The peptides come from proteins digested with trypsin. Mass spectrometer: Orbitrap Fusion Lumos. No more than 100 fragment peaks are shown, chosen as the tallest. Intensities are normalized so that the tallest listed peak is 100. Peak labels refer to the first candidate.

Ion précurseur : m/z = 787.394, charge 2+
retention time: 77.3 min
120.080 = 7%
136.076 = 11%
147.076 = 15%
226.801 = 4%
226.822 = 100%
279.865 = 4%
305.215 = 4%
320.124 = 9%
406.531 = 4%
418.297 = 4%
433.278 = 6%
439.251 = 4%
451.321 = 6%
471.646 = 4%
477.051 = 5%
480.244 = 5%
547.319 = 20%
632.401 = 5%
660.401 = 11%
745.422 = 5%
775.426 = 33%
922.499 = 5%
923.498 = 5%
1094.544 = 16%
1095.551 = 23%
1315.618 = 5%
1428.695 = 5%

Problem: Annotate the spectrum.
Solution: 775.426 = b5; 547.319 = b3; 1094.544 = b8; 147.076 = y1; 660.401 = b4; 136.076 = Y immonium; 320.124 = internal DFG; 120.080 = F immonium; 433.278 = b2; 923.498 = b6 iso1; 632.401 = a4; 922.499 = b6; 480.244 = y4; 305.215 = intact tag

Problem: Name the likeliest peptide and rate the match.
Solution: [TMTpro]-GANLDFGDYGLQ 0.99

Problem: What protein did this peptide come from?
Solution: Large ribosomal subunit protein uL16 (rplP, Q6MJ21), residues 24 to 35.